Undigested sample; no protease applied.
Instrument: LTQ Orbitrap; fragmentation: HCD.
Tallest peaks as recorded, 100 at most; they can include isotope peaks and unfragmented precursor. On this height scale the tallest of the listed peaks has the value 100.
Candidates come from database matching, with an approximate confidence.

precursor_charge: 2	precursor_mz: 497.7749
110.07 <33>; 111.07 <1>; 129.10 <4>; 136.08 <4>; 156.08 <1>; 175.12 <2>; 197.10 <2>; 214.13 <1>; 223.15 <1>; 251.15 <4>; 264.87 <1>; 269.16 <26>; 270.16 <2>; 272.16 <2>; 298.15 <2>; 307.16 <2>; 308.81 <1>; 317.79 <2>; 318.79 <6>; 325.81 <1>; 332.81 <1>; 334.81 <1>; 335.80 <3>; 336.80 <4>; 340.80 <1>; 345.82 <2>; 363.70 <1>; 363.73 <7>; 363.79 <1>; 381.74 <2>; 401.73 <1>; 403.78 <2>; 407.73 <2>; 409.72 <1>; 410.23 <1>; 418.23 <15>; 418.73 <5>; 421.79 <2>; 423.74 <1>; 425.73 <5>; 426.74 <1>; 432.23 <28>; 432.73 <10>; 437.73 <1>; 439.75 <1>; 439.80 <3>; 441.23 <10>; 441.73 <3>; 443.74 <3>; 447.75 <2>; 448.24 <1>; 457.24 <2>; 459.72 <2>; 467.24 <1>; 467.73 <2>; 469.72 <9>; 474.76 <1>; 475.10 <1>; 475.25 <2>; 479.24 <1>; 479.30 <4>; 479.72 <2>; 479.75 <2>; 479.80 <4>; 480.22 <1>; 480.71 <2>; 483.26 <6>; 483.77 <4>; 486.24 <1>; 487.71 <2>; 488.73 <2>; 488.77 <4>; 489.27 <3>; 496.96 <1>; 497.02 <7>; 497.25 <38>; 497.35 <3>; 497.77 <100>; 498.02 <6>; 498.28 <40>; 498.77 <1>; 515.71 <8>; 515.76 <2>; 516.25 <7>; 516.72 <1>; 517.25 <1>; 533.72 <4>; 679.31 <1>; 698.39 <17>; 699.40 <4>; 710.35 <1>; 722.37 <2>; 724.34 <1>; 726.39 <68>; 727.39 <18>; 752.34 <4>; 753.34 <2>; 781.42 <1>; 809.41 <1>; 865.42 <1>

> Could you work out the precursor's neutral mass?
993.535 Da, the result of (m/z minus 1.00728) times 2.

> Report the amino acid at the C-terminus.
L/I = leucine or isoleucine.

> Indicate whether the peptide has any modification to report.
None.

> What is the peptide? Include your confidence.
GRNSTPLHL
Match confidence: 98%

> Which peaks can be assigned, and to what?
y2 = 269.16, y4 = 479.30, y7 = 781.42, b2 = 214.13, b5 = 516.25, b6²⁺ = 307.16, b7 = 726.39, b7²⁺ = 363.70, b8²⁺ = 432.23, y2-H2O = 251.15, b2-NH3 = 197.10, b6-H2O²⁺ = 298.15, a7 = 698.39, precursor-H2O²⁺ = 488.77, precursor²⁺ = 497.77, imm H = 110.07, imm H iso1 = 111.07, y2 iso1 = 270.16, b8²⁺ iso1 = 432.73, precursor-H2O²⁺ iso1 = 489.27, precursor²⁺ iso1 = 498.28, b5 iso1 = 517.25, a7 iso1 = 699.40, b7 iso1 = 727.39

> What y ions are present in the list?
y2, y4 and y7.

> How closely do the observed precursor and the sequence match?
The deviation from the calculated m/z of 497.7751 is -0.3 ppm.

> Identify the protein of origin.
Poly [ADP-ribose] polymerase tankyrase-1 (TNKS, O95271), residues 835 to 843.